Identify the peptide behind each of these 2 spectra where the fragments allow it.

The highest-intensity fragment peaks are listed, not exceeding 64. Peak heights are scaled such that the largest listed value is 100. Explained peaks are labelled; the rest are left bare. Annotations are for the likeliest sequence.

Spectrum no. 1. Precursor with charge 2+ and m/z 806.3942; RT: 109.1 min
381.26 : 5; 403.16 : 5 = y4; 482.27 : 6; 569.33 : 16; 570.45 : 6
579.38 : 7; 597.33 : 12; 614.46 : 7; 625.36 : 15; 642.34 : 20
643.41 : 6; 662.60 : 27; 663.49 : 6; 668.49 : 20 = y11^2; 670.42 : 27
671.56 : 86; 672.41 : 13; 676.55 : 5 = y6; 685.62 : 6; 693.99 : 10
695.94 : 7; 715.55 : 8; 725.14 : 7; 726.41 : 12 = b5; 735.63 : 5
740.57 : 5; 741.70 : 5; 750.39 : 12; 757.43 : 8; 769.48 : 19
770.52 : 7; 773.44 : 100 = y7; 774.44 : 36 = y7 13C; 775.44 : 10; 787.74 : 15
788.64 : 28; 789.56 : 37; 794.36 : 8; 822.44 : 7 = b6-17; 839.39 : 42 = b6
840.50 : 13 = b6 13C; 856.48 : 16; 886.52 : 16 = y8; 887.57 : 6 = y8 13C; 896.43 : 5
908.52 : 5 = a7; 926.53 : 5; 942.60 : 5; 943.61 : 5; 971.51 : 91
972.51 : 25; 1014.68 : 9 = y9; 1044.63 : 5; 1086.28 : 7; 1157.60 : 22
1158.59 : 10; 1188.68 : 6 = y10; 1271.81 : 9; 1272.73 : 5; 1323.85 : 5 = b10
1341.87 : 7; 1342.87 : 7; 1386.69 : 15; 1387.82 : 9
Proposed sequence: IYFC[Propionamide]QIPC[Carbamidomethyl]LNGGR (confidence 0.90)

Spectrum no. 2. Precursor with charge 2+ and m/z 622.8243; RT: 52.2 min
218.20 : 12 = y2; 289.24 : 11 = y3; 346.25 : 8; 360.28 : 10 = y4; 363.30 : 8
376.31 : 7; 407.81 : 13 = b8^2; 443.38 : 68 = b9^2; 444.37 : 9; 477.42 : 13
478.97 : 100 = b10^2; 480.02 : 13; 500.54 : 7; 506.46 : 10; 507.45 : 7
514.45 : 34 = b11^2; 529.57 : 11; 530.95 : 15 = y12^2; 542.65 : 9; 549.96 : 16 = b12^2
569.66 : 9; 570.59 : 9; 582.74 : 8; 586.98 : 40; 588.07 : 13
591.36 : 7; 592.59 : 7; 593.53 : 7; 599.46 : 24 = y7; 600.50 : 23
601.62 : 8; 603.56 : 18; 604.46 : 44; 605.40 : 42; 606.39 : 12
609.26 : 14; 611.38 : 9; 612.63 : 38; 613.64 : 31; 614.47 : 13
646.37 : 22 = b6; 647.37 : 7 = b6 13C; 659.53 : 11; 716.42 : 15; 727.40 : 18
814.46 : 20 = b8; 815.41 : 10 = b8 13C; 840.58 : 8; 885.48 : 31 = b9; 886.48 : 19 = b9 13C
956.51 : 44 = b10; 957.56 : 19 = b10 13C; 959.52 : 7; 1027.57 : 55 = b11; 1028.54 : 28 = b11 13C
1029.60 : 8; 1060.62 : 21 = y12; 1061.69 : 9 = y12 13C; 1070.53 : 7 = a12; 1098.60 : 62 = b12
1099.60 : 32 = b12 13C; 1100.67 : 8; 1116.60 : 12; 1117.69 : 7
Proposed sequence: [Formyl]-RPGGSYPAAAAAK (confidence 0.55) / RPGGS[Formyl]YPAAAAAK (confidence 0.05) / something unlisted (confidence 0.40)

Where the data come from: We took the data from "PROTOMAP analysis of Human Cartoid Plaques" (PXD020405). Sample origin: Homo sapiens. The proteins underwent trypsin digestion. Fragmented by CID. The fragment scans are low resolution (about ±0.5 m/z).